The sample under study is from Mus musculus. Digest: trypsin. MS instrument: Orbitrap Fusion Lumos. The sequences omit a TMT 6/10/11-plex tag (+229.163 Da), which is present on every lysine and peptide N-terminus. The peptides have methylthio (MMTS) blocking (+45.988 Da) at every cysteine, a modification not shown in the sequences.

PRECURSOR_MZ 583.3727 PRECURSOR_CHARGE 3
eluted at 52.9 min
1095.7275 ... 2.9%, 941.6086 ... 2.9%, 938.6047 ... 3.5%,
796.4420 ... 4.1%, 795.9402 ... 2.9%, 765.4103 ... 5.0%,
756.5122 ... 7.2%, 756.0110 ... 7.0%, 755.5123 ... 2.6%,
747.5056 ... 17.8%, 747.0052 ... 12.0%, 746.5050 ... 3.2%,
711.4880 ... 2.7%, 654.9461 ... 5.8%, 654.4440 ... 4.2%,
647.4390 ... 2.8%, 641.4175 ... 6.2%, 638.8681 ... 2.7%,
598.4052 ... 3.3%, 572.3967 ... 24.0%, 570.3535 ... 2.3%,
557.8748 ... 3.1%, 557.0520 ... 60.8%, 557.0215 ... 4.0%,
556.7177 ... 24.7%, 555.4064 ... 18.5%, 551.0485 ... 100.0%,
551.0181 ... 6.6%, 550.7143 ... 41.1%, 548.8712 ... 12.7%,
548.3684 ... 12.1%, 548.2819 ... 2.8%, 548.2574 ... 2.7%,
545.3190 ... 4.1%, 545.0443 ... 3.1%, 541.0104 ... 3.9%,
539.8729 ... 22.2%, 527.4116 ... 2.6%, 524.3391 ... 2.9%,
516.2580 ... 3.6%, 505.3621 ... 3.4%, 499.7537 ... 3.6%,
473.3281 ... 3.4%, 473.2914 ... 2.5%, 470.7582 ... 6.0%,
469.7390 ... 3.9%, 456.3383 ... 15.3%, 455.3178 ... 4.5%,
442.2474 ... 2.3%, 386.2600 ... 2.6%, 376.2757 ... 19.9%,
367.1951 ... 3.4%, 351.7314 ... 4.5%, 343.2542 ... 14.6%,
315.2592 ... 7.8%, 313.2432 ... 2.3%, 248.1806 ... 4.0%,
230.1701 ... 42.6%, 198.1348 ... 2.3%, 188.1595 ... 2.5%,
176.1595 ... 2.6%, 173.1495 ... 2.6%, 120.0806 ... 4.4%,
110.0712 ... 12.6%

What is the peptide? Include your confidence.
#1 ILVPKS[Phospho]PVK, probability 0.98

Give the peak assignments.
- 230.1701: whole tag
- 315.2592: a1
- 343.2542: b1
- 376.2757: y1
- 456.3383: b2
- 505.3621: b5^2+
- 527.4116: a3
- 539.8729: b6-H3PO4^2+
- 548.3684: y6-H3PO4^2+
- 548.8712: y6-H3PO4^2+ iso1
- 550.7143: parent-H3PO4^3+
- 555.4064: b3
- 572.3967: y3
- 641.4175: y4-H3PO4
- 654.4440: y8-H3PO4^2+
- 654.9461: y8-H3PO4^2+ iso1
- 1095.7275: y6-H3PO4

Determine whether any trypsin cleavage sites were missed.
1 missed, following K5.

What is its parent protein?
Chromodomain Y-like protein (Cdyl, Q9WTK2), residues 191 to 199.

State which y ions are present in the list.
y1 and y3.